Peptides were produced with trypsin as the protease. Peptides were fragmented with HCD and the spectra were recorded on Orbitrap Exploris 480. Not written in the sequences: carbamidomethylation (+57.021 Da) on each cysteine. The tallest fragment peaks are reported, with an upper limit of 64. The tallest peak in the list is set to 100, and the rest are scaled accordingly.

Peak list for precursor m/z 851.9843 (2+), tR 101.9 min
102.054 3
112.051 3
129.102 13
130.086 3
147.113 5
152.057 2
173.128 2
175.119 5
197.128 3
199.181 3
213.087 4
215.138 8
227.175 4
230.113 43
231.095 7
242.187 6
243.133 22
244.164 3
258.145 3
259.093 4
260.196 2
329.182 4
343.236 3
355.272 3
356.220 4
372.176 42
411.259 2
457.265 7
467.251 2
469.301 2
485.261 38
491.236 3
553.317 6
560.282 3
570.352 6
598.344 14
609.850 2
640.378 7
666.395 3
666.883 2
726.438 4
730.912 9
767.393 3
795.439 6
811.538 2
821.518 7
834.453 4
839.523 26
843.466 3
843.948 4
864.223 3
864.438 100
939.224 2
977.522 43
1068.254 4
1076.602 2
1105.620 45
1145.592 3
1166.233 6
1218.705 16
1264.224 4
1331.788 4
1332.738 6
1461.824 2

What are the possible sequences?
IEELIKLPYLANMR
Conf.: very high, 99%
Runners-up: none

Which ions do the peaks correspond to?
102.054: Imm-E | 175.119: y1 | 199.181: internal LI-28 | 215.138: a2 | 227.175: internal LI | 242.187: internal IK | 243.133: b2 | 259.093: internal EE | 355.272: internal LIK | 356.220: internal ELI | 372.176: b3 | 411.259: b7-18^2+ | 457.265: a4 | 467.251: b4-18 | 485.261: b4 | 491.236: y4 | 553.317: y9^2+ | 570.352: a5 | 598.344: b5 | 609.850: y10^2+ | 666.395: y11^2+ | 726.438: b6 | 730.912: y12^2+ | 767.393: y6 | 795.439: y13^2+ | 821.518: b7-18 | 839.523: b7 | 843.466: p-17^2+ | 864.438: y7 | 977.522: y8 | 1105.620: y9 | 1218.705: y10 | 1331.788: y11

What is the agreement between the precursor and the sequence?
The error is +3.1 ppm, given a calculated m/z of 851.9817.

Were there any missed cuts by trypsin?
Count: 1. Location: after K6.